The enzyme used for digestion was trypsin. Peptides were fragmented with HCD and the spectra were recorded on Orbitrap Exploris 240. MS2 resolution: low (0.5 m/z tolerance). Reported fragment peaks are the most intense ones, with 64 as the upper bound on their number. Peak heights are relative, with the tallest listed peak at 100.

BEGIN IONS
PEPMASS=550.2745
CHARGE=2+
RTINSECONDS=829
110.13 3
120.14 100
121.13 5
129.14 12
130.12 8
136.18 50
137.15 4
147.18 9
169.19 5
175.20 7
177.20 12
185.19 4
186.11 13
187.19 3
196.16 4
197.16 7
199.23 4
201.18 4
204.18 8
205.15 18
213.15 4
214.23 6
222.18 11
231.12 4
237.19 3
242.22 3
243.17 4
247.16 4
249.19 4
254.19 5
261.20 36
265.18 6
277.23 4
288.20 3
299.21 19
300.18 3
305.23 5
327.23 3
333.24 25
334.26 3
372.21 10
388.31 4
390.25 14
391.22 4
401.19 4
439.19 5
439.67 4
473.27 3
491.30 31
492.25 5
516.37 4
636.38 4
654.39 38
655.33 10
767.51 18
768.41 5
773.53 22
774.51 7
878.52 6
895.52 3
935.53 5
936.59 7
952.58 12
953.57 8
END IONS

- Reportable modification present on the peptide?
  No.

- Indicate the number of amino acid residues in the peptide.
  Residues: 10.

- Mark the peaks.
    147.18 y1 +K
  204.18 y2 +G
  261.20 y3 +G
  390.25 y4 +E
  491.30 y5 +T
  654.39 y6 +Y
  767.51 y7 +I
  895.52 y8 +Q
  952.58 y9 +G
  205.15 b2 +FG
  333.24 b3 +Q
  129.14 y1-H2O
  186.11 y2-H2O
  243.17 y3-H2O
  372.21 y4-H2O
  473.27 y5-H2O
  636.38 y6-H2O
  177.20 a2
  305.23 a3
  136.18 imm Y
  391.22 y4 isotope
  492.25 y5 isotope
  655.33 y6 isotope
  768.41 y7 isotope

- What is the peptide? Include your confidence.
  FGQIYTEGGK (prob. 99%)

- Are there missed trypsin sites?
  None were missed.

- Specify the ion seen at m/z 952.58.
  The ion at m/z 952.58 is y9, corresponding to the last 9 residues (GQIYTEGGK), charge 1+.

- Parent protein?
  Dolichyl-diphosphooligosaccharide--protein glycosyltransferase subunit STT3A (409265, A0A7M7R3G4), residues 650 to 659.

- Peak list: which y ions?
  y1, y2, y3, y4, y5, y6, y7, y8 and y9.